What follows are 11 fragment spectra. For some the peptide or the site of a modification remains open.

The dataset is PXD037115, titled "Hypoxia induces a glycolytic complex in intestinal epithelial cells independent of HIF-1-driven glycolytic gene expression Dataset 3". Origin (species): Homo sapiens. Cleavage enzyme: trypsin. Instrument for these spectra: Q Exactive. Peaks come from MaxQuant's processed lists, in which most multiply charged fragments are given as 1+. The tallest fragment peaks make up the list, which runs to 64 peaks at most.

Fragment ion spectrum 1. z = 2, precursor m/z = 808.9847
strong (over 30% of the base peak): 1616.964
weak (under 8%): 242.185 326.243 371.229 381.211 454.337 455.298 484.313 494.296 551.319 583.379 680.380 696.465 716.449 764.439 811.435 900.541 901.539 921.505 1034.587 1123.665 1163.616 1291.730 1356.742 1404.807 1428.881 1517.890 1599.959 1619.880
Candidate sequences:
- VLLKEILEQGLFSK	99%
Peak identities: 326.243 [b3], 371.229 [LKE internal], 381.211 [y3], 454.337 [b4], 484.313 [LLKE internal], 494.296 [y4], 551.319 [y5], 583.379 [b5], 696.465 [b6], 921.505 [y8], 1034.587 [y9], 1123.665 [b10], 1163.616 [y10], 1291.730 [y11], 1404.807 [y12], 1517.890 [y13], 1616.964 [precursor]

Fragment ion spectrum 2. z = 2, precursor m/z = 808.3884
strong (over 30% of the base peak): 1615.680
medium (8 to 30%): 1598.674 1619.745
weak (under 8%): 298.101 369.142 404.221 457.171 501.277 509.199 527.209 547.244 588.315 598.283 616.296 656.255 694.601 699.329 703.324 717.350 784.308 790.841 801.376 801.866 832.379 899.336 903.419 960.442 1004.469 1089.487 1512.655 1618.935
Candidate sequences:
- VDNSSLTGESEPQPR	60%
Peak identities: 598.283 [b6-H2O], 616.296 [b6], 699.329 [b7-H2O], 717.350 [b7], 903.419 [b9]

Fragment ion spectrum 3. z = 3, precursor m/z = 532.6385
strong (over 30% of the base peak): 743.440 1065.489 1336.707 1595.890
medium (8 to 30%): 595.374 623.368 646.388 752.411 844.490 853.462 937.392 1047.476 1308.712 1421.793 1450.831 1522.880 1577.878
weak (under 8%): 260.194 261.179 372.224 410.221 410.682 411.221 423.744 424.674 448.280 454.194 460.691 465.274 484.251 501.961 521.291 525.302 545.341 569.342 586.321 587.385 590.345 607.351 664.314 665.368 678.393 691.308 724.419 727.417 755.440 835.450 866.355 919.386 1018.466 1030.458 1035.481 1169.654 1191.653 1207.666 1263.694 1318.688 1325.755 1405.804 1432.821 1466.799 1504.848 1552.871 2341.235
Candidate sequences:
- FNLDHILPTIGSLR	90%
Peak identities: 372.224 [y7^2], 545.341 [y5], 646.388 [y6], 743.440 [y7], 835.450 [b7-H2O], 853.462 [b7], 1308.712 [b12], 1421.793 [b13], 1595.890 [precursor]

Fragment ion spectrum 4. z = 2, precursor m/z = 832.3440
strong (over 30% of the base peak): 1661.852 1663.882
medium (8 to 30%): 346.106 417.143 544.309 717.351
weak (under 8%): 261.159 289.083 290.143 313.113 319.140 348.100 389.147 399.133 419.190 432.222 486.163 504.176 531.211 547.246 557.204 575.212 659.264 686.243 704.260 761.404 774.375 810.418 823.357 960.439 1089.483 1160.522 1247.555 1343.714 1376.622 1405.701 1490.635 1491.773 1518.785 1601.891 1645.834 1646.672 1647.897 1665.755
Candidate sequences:
- (+42.01)-MDGASAEQDGLQEDR	99%
Peak identities: 289.083 [b2], 290.143 [y2], 346.106 [b3], 389.147 [a4], 399.133 [b4-H2O], 417.143 [b4], 419.190 [y3], 486.163 [b5-H2O], 504.176 [b5], 547.246 [y4], 557.204 [b6-H2O], 575.212 [b6], 686.243 [b7-H2O], 704.260 [b7], 717.351 [y6], 960.439 [y8], 1089.483 [y9], 1160.522 [y10], 1247.555 [y11], 1490.635 [y14]

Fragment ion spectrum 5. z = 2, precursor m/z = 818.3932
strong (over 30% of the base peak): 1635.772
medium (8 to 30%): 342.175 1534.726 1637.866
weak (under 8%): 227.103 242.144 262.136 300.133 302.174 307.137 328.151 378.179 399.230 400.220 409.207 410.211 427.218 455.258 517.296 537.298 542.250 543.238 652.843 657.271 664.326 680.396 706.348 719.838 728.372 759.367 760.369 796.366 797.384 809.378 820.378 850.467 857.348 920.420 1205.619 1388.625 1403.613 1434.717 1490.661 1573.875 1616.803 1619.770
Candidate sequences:
- TPEVDDEALEKFDK	99%
Peak identities: 262.136 [y2], 328.151 [b3], 409.207 [y3], 427.218 [b4], 537.298 [y4], 542.250 [b5], 657.271 [b6], 809.378 [precursor-H2O^2], 850.467 [y7], 857.348 [b8], 1534.726 [y13], 1635.772 [precursor]

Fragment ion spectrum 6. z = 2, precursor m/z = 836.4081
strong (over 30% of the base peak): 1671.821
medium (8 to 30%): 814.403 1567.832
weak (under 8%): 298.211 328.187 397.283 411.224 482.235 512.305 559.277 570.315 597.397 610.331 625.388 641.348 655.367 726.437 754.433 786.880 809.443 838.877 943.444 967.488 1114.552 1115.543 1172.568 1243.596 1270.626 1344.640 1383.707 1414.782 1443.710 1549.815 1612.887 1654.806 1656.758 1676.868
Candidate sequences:
- VEVTEFEDIKSGYR	90%
Peak identities: 328.187 [b3], 411.224 [b4-H2O], 482.235 [y4], 610.331 [y5], 786.880 [y13^2], 967.488 [y8], 1114.552 [y9], 1243.596 [y10], 1344.640 [y11], 1443.710 [y12], 1671.821 [precursor]

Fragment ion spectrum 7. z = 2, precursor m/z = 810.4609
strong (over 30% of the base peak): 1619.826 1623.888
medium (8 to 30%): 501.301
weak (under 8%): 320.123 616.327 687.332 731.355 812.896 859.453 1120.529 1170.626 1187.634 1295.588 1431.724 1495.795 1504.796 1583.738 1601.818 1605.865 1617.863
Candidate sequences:
- VLTTTALSTVSSGVQR	60%
Peak identities: 1187.634 [y12-H2O]

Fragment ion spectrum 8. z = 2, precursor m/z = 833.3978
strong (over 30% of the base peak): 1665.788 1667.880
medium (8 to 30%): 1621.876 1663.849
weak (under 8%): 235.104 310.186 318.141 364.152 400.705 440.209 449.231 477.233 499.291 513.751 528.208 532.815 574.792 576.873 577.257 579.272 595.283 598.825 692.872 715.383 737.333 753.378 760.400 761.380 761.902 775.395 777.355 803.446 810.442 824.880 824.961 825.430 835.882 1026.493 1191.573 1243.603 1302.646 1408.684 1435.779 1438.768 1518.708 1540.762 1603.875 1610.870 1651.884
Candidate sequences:
- FSEIYHNINADQSK	90%
Peak identities: 235.104 [b2], 364.152 [b3], 477.233 [b4], 513.751 [y9^2], 595.283 [b10^2], 775.395 [y7], 777.355 [b6], 824.880 [precursor-NH3^2], 1026.493 [y9], 1302.646 [y11], 1518.708 [y13], 1665.788 [precursor]

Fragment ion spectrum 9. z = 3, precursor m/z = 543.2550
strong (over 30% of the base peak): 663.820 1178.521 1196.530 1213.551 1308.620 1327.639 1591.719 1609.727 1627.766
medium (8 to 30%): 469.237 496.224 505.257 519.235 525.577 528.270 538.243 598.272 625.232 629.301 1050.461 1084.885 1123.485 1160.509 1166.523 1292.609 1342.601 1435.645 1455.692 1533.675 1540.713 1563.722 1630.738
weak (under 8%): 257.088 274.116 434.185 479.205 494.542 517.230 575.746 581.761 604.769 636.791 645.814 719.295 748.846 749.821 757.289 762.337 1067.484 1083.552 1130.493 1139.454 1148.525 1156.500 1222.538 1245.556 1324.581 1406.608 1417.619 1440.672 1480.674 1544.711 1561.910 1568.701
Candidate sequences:
- REEETERHEQER	90%
Peak identities: 598.272 [y9-H2O^2], 757.289 [b6-NH3], 1050.461 [b8-NH3], 1067.484 [b8], 1178.521 [b9-H2O], 1196.530 [b9], 1213.551 [y9], 1324.581 [b10], 1342.601 [y10]

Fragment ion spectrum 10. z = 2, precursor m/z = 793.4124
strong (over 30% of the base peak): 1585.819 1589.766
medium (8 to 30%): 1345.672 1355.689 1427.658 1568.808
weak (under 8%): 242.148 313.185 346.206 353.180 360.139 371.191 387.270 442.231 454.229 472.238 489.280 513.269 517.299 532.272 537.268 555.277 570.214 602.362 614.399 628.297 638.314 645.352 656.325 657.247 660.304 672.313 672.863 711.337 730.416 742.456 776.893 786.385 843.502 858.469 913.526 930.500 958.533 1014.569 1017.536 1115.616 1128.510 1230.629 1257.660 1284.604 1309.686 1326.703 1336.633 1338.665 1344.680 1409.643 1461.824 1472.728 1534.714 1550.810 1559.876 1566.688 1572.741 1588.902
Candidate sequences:
- LQAEADDLQIREGK	90%
Peak identities: 242.148 [b2], 313.185 [b3], 442.231 [b4], 489.280 [y4], 513.269 [b5], 602.362 [y5], 628.297 [b6], 730.416 [y6], 843.502 [y7], 958.533 [y8], 1344.680 [y12], 1472.728 [y13], 1585.819 [precursor]

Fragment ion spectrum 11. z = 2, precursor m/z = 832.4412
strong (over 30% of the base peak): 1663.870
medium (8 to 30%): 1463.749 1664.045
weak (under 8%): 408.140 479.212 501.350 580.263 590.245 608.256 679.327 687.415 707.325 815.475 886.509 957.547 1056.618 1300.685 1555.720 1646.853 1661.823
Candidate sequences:
- SLYDEVAAQGEVVRK	99%
Peak identities: 408.140 [YDE internal], 479.212 [b4], 501.350 [y4], 580.263 [a5], 590.245 [b5-H2O], 608.256 [b5], 679.327 [a6], 687.415 [y6], 707.325 [b6], 815.475 [y7], 886.509 [y8], 957.547 [y9], 1056.618 [y10], 1300.685 [y12], 1463.749 [y13], 1663.870 [precursor]